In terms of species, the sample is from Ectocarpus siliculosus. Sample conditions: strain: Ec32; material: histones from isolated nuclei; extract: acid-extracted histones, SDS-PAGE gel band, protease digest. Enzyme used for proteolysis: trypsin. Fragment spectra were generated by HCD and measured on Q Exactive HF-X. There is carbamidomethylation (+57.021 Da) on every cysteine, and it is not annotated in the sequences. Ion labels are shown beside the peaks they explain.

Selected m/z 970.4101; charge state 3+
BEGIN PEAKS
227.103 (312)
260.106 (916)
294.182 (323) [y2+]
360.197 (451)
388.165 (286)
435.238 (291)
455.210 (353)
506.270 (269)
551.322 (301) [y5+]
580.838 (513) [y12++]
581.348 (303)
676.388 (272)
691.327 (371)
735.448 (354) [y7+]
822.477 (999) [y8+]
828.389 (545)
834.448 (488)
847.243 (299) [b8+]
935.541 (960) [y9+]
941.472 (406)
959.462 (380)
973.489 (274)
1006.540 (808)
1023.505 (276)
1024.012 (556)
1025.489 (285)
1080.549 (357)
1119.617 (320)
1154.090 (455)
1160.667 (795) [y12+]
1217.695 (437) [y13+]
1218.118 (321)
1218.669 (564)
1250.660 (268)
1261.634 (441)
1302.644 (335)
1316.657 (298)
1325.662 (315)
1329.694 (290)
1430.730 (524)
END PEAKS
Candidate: ADDEDDDADENDDADAGPGALSALTGVFK, probability 0.90
Modified residues: none
Elemental formula: C118H177N31O55
Monoisotopic mass: 2908.2006 Da
Backbone bonds with an ion: 8 of 28
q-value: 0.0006
Source protein: Derlin (Esi_0149_0027, D7FKU9)
Position in protein: 79-107
Measured neutral mass: 2908.208 Da
Stretches of unproven order: A1-A8, D9-A16, P18-A20, A23-L24, T25-V27, F28-K29
Likely interfering peptide: MQQSGAFLTSAEQVTFQLLHTAENEK (3+, m/z 970.14): 260.106: b2+; 388.165: b3+; 691.327: y6+; 828.389: y7+; 941.472: y8+; 1430.730: y12+